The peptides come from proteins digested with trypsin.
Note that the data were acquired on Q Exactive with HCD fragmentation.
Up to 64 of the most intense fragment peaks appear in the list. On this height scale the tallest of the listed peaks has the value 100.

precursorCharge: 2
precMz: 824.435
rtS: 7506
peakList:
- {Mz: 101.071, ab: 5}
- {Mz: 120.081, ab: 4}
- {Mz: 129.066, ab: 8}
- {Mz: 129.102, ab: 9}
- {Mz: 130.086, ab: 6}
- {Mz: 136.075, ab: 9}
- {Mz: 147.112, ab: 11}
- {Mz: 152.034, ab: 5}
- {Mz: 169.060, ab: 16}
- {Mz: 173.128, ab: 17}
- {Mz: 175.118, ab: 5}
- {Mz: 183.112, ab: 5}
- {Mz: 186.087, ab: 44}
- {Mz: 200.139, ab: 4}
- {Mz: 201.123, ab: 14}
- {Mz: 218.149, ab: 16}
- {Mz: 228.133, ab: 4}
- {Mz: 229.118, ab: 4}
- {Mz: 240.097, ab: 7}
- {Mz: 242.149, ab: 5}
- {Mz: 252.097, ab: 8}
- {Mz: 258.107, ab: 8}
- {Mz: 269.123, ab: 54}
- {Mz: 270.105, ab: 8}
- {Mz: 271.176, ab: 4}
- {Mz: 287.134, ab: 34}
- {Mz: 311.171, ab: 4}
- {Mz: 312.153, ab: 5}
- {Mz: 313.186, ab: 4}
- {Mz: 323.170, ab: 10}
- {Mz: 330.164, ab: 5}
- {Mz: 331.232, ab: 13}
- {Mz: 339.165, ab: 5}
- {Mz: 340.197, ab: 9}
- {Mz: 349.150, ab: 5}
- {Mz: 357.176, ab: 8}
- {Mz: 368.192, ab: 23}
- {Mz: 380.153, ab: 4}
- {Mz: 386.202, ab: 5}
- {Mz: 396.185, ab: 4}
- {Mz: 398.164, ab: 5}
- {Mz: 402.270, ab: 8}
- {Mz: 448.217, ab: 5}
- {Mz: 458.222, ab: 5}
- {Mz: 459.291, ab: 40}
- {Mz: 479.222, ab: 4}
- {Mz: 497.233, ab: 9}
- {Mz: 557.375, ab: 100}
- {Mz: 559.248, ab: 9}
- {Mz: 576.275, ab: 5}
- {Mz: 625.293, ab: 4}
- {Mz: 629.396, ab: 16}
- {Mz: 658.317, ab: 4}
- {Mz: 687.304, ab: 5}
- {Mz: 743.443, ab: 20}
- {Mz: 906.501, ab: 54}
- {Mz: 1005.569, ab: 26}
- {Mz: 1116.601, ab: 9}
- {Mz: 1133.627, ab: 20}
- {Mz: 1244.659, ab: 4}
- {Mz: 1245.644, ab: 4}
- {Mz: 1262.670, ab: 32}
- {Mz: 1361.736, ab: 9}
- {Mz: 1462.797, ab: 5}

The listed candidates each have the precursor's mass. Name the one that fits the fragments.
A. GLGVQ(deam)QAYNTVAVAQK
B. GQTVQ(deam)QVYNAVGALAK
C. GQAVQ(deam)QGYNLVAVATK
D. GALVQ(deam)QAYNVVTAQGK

Choice B (GQTVQ(deam)QVYNAVGALAK). b and y ions matched: 2 for A, 16 for B, 3 for C and 4 for D.

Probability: 98%
Interpreted peaks: 147.11: y1, 218.15: y2, 331.23: y3, 402.27: y4, 459.29: y5, 629.40: y7, 743.44: y8, 906.50: y9, 1005.57: y10, 1133.63: y11, 1262.67: y12, 1361.74: y13, 1462.80: y14, 186.09: b2, 287.13: b3, 386.20: b4, 129.10: y1-H2O, 130.09: y1-NH3, 200.14: y2-H2O, 201.12: y2-NH3, 1116.60: y11-NH3, 1245.64: y12-NH3, 169.06: b2-NH3, 269.12: b3-H2O, 270.11: b3-NH3, 368.19: b4-H2O, 497.23: b5-H2O, 625.29: b6-H2O, 129.07: int GA, 228.13: int QV, 229.12: int VQ(deam), 242.15: int GAL, 258.11: int Q(deam)Q, 312.15: int TVQ(deam)-H2O, 313.19: int GALA, 330.16: int TVQ(deam), 349.15: int YNA, 357.18: int VQ(deam)Q, 448.22: int VYNA, 458.22: int QTVQ(deam), 101.07: imm Q, 136.08: imm Y